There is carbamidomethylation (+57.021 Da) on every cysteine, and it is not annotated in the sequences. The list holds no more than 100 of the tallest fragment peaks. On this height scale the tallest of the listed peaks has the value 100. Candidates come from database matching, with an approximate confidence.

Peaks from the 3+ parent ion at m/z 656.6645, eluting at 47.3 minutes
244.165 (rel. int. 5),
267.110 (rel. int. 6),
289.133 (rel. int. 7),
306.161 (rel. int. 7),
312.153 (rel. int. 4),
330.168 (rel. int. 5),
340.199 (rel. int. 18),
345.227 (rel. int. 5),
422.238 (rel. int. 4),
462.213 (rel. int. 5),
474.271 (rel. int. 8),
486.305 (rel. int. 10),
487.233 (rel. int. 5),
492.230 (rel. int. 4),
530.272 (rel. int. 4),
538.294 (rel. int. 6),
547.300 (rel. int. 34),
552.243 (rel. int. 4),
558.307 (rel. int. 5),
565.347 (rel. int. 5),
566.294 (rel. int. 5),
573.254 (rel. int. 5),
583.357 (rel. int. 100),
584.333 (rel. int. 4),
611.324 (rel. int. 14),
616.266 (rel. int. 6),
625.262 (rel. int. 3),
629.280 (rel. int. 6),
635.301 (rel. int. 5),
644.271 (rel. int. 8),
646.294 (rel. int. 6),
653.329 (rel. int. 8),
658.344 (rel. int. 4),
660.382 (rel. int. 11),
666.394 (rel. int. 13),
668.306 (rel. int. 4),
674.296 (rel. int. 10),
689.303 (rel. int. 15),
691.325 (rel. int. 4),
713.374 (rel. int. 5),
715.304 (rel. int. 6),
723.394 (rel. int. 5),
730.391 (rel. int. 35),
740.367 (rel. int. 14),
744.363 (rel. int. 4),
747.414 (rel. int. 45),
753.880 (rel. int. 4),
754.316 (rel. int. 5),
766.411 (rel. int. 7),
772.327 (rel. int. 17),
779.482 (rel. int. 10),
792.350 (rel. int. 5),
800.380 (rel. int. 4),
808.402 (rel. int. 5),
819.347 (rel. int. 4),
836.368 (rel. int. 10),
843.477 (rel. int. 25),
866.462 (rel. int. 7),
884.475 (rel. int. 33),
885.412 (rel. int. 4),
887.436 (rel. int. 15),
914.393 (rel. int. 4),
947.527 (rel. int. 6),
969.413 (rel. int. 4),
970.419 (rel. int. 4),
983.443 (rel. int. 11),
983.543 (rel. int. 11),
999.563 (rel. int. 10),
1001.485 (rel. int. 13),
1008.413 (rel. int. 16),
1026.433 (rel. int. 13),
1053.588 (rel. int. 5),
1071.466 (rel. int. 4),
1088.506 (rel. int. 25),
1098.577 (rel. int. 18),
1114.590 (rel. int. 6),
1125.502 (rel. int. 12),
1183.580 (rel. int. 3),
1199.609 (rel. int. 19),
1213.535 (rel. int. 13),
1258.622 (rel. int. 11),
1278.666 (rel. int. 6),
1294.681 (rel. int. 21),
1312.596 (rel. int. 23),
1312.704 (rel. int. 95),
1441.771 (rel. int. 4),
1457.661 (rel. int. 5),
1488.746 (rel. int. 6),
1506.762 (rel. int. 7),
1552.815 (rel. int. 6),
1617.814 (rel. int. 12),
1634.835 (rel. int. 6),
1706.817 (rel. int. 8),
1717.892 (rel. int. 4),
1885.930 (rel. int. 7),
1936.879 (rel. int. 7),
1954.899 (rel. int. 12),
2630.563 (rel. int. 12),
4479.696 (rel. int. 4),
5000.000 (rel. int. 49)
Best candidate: WFQQTYDGVIM(ox)PGGKPK (prob. 0.99)
Mods: oxidation on M11
Elemental formula: C91H134N22O25S
Theoretical neutral mass: 1966.9611 Da
Precursor mass error: +5.4 ppm
Explained intensity: 33%
Cleavages seen: 11 of 16
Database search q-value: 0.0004
Protein match: Ribosomal protein L11 (B3G4T3)
Observed mass: 1966.972 Da
Order not shown by the fragments: W1-F2, Q4-T5, G13-K15, P16-K17
Ion assignments:
m/z 244.165: y2
m/z 306.161: a2
m/z 340.199: int. PGGK
m/z 422.238: y8++
m/z 462.213: b3
m/z 486.305: y5
m/z 573.254: b4-NH3
m/z 583.357: y6
m/z 666.394: y7-CH4SO
m/z 674.296: b5-NH3
m/z 691.325: b5
m/z 713.374: y7-NH3
m/z 730.391: y7
m/z 753.880: y14++
m/z 779.482: y8-CH4SO
m/z 836.368: b6-H2O
m/z 843.477: y8
m/z 969.413: b7
m/z 970.419: b7 M+1
m/z 999.563: y10
m/z 1008.413: b8-H2O
m/z 1026.433: b8
m/z 1114.590: y11
m/z 1125.502: b9
m/z 1488.746: y14-H2O
m/z 1506.762: y14
m/z 1617.814: y15-NH3
m/z 1634.835: y15
m/z 1706.817: b15-H2O
m/z 1717.892: y16-CH4SO

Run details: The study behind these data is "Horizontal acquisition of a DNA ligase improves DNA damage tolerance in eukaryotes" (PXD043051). The sample derives from Adineta vaga. The sample: material: whole animal soluble protein extract. Digestion was done with trypsin. Measurements were performed with timsTOF Pro as the instrument.